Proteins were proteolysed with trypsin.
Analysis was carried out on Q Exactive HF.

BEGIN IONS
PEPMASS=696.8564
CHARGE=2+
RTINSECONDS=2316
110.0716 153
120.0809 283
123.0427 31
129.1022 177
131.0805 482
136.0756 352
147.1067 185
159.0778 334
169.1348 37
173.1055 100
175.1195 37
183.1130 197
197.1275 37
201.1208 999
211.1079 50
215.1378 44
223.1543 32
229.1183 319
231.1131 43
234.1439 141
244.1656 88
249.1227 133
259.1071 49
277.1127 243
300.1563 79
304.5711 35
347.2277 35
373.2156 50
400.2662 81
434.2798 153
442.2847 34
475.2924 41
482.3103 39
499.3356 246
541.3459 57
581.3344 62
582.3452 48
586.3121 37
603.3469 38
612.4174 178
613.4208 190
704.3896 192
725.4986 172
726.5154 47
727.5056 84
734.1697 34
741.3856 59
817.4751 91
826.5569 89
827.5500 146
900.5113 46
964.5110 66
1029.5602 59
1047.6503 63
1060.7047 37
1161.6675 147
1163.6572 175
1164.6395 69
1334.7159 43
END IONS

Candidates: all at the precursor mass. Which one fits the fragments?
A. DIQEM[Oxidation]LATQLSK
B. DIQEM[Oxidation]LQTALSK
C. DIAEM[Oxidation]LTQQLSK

The answer is C, DIAEM[Oxidation]LTQQLSK. Matched ions (b and y): 4 for A, 3 for B and 9 for C.

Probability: 0.99
Fragment annotation: 234.1439 y_2, 347.2277 y_3, 475.2924 y_4, 603.3469 y_5, 704.3896 y_6, 817.4751 y_7, 964.5110 y_8, 229.1183 b_2, 300.1563 b_3, 129.1022 y_1-H2O, 586.3121 y_5-NH3, 900.5113 y_8-CH4SO, 1029.5602 y_9-CH4SO, 211.1079 b_2-H2O, 201.1208 a_2